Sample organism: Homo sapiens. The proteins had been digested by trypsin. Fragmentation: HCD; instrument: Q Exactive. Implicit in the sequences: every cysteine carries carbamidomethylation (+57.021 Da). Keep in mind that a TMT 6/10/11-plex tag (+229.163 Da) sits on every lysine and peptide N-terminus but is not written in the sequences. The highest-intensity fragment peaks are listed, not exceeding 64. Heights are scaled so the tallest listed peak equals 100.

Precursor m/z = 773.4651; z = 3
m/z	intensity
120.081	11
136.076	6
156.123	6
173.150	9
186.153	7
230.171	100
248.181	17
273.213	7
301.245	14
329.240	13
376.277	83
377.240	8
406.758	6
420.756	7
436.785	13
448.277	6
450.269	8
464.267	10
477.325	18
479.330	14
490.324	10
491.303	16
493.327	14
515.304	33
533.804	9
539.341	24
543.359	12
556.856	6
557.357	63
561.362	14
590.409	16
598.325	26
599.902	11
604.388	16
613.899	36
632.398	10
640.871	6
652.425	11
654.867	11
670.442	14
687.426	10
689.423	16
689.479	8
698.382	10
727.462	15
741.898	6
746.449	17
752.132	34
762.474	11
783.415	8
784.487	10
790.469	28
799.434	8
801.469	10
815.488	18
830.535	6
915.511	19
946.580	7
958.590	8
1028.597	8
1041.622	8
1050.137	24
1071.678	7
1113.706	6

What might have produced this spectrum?
VADKIQLINNM(ox)LDK
Confidence in the match: secure, 99%
Competing matches: none in contention

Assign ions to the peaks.
cleaved tag (230.17), a1 (301.25), b1 (329.24), y1 (376.28), b4++ (436.79), y2 (491.30), b5++ (493.33), b3 (515.30), b6++ (557.36), y3 (604.39), b7++ (613.90), b8++ (670.44), y4-CH4SO (687.43), b9++ (727.46), precursor-CH4SO+++ (752.13), b10++ (784.49), y5-CH4SO (801.47), y6-CH4SO (915.51), y7-CH4SO (1028.60), b6 (1113.71)

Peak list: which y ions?
y1, y2 and y3.

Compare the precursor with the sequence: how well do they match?
A theoretical m/z of 773.4622 puts the error at +3.7 ppm.

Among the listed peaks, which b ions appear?
b1, b3, b4, b5, b6, b7, b8, b9 and b10.